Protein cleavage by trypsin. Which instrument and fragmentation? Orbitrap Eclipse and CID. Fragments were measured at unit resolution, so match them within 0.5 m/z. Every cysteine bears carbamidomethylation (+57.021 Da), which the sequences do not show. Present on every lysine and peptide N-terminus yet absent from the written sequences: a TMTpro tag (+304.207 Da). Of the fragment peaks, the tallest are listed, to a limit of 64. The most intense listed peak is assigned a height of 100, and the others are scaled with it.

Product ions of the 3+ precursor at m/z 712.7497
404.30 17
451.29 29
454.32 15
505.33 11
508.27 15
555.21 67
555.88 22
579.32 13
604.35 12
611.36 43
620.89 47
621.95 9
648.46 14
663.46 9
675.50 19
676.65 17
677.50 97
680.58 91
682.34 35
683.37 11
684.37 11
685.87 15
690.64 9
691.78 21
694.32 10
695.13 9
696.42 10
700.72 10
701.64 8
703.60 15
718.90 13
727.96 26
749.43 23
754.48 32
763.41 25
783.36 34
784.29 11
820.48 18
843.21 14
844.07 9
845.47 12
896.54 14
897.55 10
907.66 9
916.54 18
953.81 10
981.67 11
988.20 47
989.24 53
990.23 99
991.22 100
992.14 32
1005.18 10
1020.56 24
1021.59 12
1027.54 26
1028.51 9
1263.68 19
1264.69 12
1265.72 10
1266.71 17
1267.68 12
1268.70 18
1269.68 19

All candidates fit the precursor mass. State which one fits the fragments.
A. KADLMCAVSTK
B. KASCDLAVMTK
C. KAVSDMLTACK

KAVSDMLTACK, candidate C. b and y ions that find a matching peak: 5 for A, 7 for B and 16 for C.

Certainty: 99%
Fragment ions: {"451.29": "y1", "454.32": "b3^2+", "555.21": "b5^2+", "611.36": "y2", "620.89": "b6^2+", "677.50": "b7^2+", "682.34": "y3", "683.37": "y3 M+1", "718.90": "b8-H2O^2+", "727.96": "b8^2+", "754.48": "b9-H2O^2+", "763.41": "b9^2+", "783.36": "y4", "784.29": "y4 M+1", "896.54": "y5", "897.55": "y5 M+1", "907.66": "b3", "1027.54": "y6", "1028.51": "y6 M+1"}